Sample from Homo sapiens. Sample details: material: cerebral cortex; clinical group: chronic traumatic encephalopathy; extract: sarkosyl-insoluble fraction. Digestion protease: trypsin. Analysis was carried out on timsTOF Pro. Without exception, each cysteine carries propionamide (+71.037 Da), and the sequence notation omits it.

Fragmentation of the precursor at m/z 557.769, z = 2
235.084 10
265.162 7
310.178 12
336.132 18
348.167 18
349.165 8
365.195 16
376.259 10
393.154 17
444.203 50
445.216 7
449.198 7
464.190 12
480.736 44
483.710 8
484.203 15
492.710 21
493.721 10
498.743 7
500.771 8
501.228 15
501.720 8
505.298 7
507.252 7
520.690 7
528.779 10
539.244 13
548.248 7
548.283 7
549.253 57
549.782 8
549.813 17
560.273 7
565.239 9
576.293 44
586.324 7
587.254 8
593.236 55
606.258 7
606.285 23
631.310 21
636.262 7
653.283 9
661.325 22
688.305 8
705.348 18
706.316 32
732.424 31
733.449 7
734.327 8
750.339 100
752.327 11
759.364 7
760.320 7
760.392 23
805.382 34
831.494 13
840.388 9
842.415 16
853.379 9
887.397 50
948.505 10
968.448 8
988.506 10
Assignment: LNHCNLCR
Est. probability: 0.99
Mods: only the fixed ones; Protein: Dynamin-like GTPase OPA1, mitochondrial (OPA1, O60313); Organism: Homo sapiens; Precursor neutral mass: 1113.523 Da; Cleavage: one end was not made by the enzyme
Fragment annotation:
348.167  b3-NH3
349.165  y2
365.195  b3
444.203  y6^2
492.710  y7-NH3^2
501.228  y7^2
539.244  b4
549.253  prec-NH3^2
576.293  y4
636.262  b5-NH3
653.283  b5
750.339  y5
887.397  y6